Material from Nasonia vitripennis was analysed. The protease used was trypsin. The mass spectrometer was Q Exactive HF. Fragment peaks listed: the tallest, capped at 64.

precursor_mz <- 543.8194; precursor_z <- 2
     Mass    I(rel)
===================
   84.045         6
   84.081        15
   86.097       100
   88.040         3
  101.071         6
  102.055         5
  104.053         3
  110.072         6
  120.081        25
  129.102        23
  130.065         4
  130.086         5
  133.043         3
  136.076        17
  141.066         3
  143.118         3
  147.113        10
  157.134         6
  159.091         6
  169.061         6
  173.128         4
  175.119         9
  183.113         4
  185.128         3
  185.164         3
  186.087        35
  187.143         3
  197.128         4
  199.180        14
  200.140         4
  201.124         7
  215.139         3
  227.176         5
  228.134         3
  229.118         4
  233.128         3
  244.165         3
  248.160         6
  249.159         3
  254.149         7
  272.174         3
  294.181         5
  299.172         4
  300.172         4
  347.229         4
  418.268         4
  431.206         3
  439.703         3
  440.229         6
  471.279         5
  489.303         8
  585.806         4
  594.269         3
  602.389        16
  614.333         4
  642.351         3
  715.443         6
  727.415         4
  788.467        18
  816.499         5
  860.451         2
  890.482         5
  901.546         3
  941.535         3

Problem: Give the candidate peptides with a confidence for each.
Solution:
- ANIWLAAVTK | 0.99

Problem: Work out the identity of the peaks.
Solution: y1 at 147.11, y2 at 248.16, y3 at 347.23, y4 at 418.27, y5 at 489.30, y6 at 602.39, y7 at 788.47, y8 at 901.55, b2 at 186.09, b3 at 299.17, y1-H2O at 129.10, y1-NH3 at 130.09, b2-NH3 at 169.06, internal LA-CO at 157.13, internal VT-CO at 173.13, internal VT-H2O at 183.11, internal LA at 185.13, internal NI-CO at 200.14, internal VT at 201.12, internal NI at 228.13, internal IW-CO at 272.17, internal IW at 300.17, K-NH3 immonium at 84.08, L/I immonium at 86.10, W immonium at 159.09